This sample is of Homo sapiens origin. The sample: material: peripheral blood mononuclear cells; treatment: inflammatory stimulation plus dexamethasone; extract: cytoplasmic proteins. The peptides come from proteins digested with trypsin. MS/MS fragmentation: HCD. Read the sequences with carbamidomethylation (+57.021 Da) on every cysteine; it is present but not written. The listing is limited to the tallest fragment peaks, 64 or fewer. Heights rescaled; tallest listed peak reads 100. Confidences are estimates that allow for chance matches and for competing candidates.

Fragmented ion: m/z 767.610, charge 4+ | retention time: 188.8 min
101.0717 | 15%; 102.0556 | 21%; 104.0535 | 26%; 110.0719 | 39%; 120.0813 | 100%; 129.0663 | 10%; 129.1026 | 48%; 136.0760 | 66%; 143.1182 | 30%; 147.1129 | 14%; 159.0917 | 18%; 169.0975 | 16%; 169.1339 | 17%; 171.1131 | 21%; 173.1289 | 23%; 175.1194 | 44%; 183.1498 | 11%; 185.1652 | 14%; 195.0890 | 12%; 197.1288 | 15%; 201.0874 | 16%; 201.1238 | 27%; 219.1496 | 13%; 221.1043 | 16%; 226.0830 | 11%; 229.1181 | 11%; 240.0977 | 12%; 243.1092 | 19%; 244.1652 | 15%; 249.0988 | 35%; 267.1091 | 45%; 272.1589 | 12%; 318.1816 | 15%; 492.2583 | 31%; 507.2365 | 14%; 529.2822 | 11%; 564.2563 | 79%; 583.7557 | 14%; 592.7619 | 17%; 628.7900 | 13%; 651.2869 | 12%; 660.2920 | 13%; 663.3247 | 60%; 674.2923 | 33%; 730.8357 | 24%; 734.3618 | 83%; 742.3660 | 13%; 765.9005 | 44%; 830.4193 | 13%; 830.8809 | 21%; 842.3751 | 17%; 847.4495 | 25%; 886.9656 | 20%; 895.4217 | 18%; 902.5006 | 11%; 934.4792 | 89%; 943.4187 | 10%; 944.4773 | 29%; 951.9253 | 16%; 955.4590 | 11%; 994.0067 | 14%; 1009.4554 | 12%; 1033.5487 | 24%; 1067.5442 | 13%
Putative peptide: EHPDRFIECYIAEQNMVSIAVGCATR as its M+1 isotope
How sure: probable, 90%
Molecular formula: C130H204N38O42S3 | Theoretical neutral mass: 3065.4157 Da | Cleavages seen: 15 of 25 | Source protein: Transketolase (TKT, P29401) | Species: Homo sapiens
Peak labels: 175.1194 y1; 507.2365 y4; 564.2563 y5; 663.3247 y6; 734.3618 y7; 847.4495 y8; 934.4792 y9; 1033.5487 y10; 267.1091 b2; 240.0977 b4(2+); 592.7619 b9(2+); 674.2923 b10(2+); 730.8357 b11(2+); 830.8809 b13(2+); 951.9253 b15(2+); 830.4193 y8-NH3; 249.0988 b2-H2O; 583.7557 b9-H2O(2+); 943.4187 b15-NH3(2+); 102.0556 a1; 143.1182 internal AV-CO; 171.1131 internal AV; 173.1289 internal SI-CO; 201.0874 internal AE; 201.1238 internal SI; 243.1092 internal QN; 272.1589 internal SIA; 101.0717 imm. Q; 104.0535 imm. M; 110.0719 imm. H; 120.0813 imm. F; 136.0760 imm. Y